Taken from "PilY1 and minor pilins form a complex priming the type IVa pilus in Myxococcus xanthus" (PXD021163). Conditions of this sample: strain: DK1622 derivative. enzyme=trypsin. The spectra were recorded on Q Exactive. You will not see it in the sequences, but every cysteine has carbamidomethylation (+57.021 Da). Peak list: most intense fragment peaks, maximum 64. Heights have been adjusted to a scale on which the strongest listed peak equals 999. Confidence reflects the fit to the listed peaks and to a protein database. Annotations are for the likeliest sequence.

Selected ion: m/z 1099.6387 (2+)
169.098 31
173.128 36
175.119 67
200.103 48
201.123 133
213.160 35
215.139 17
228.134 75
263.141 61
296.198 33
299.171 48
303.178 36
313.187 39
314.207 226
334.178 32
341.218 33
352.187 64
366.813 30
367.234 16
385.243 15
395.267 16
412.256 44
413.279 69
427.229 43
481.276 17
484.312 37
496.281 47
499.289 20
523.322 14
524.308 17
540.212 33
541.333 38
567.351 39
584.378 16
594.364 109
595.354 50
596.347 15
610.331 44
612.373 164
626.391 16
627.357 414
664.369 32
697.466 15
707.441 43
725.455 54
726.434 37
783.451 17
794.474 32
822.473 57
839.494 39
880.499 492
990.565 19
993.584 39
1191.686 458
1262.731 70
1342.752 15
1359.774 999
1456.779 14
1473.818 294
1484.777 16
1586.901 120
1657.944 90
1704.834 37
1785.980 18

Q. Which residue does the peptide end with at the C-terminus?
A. R (arginine).

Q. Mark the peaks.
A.
- y1 +R, 175.119
- y2 +Q, 303.178
- y5 +PQV, 627.357
- y7 +GV, 783.451
- y8 +P, 880.499
- y9 +L, 993.584
- y11 +PT, 1191.686
- y11 2+, 596.347
- y12 +A, 1262.731
- y13 +P, 1359.774
- y14 +N, 1473.818
- y15 +L, 1586.901
- y16 +A, 1657.944
- b2 +SL, 201.123
- b3 +L, 314.207
- b4 +V, 413.279
- b5 +Q, 541.333
- b6 +A, 612.373
- b7 +L, 725.455
- b8 +N, 839.494
- y5-NH3, 610.331
- y13-NH3, 1342.752
- y14-NH3, 1456.779
- b3-H2O, 296.198
- b4-H2O, 395.267
- b5-H2O, 523.322
- b5-NH3, 524.308
- b6-H2O, 594.364
- b7-H2O, 707.441
- b8-NH3, 822.473
- b10-NH3, 990.565
- a2, 173.128
- a6, 584.378
- int PA, 169.098
- int QA, 200.103
- int LV, 213.160
- int TL, 215.139
- int VQ, 228.134
- int VQA, 299.171
- int QAL, 313.187
- int LVQ, 341.218
- int LPGV, 367.234
- int LVQA, 412.256
- int QALN, 427.229

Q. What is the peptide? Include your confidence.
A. SLLVQALNPAPTLPGVPQVQR
Confidence in the match: 99%

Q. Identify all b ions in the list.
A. b2, b3, b4, b5, b6, b7 and b8.

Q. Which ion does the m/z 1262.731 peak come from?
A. The ion observed at m/z 1262.731 is y12. It represents the last 12 residues (APTLPGVPQVQR), charge 1+.

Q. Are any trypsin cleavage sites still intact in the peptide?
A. No.